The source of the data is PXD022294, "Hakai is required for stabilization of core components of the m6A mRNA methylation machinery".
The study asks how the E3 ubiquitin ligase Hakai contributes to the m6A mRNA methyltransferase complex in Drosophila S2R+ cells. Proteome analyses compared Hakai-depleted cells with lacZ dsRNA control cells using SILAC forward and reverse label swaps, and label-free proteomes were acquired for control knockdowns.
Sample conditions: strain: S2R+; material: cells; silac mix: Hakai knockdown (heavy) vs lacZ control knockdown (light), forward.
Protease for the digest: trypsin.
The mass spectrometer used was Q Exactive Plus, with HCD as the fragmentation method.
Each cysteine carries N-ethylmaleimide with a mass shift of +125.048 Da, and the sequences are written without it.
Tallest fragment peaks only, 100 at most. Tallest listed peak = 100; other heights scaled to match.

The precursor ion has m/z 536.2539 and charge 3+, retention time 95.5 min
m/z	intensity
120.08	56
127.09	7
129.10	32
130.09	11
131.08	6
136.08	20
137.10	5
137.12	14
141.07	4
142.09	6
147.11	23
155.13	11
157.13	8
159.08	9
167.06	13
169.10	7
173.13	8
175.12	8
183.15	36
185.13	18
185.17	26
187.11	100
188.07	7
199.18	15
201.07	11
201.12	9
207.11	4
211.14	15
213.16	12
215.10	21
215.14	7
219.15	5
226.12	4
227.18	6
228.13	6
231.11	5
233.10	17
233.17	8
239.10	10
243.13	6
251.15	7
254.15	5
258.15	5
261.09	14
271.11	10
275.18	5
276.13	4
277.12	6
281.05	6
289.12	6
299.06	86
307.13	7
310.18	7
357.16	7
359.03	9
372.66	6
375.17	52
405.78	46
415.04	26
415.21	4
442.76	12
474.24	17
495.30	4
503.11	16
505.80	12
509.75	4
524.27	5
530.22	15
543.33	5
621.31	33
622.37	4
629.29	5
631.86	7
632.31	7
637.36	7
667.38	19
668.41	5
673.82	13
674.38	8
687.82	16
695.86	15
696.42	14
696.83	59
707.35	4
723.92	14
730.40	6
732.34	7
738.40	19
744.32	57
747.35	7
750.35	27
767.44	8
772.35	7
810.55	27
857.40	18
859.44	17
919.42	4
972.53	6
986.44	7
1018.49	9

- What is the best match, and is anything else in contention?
  1. DVEREDIEFVCK: 99%

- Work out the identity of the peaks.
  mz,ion
120.08,immonium F
129.10,y_1-H2O
130.09,y_1-NH3
147.11,y_1
187.11,a_2
215.10,b_2
357.16,y_2-H2O
372.66,b_6++
375.17,y_2
474.24,y_3
530.22,int. ERED
621.31,y_4
629.29,b_5
632.31,y_9++
687.82,y_10-H2O++
696.83,y_10++
732.34,y_5-H2O
744.32,b_6
750.35,y_5
857.40,b_7
986.44,b_8

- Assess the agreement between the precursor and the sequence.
  The error is +3.4 ppm, given a calculated m/z of 536.2521.

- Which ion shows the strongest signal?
  The ion a_2 accounts for m/z 187.11: the first 2 residues (DV), charge 1+, minus CO.

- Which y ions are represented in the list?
  y1, y2, y3, y4, y5, y9 and y10.

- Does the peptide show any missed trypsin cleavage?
  The chain stayed uncut after R4, which makes 1.